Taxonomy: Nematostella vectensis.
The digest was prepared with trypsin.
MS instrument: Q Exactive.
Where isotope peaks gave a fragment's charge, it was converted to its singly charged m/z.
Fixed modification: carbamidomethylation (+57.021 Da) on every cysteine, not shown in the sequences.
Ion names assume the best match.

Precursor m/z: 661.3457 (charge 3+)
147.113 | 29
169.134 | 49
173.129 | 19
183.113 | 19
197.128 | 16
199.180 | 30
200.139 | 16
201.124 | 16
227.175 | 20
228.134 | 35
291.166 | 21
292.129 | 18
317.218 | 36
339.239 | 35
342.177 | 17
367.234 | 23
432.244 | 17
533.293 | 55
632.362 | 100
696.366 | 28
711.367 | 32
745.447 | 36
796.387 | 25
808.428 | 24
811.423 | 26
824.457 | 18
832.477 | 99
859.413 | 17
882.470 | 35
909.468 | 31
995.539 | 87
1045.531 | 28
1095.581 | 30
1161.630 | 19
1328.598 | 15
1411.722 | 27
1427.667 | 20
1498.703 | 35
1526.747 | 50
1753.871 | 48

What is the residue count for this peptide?
The peptide has 19 residues.

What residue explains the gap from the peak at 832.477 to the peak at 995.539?
Subtraction gives 163.062, which matches the residue mass of tyrosine (Y) (163.063).

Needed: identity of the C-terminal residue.
K, that is, lysine.

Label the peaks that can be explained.
y1 +K	147.113
y3 +GL	317.218
y4 +D	432.244
y5 +T	533.293
y6 +V	632.362
y7 +I	745.447
y8 +S	832.477
y9 +Y	995.539
b4	367.234
b8	696.366
a4	339.239

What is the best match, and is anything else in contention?
LGPVSGGQYQYSIVTDGLK
Confidence: 99%
Lower-ranked matches: none

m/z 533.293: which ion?
Peak m/z 533.293 -> y5: the last 5 residues (TDGLK), charge 1+.

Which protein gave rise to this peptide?
Lipocalin/cytosolic fatty-acid binding domain-containing protein (NEMVEDRAFT_v1g170611, A7SH61), residues 117 to 135.

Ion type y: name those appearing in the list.
y1, y3, y4, y5, y6, y7, y8 and y9.

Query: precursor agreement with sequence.
Computed m/z 661.3458, giving -0.2 ppm error.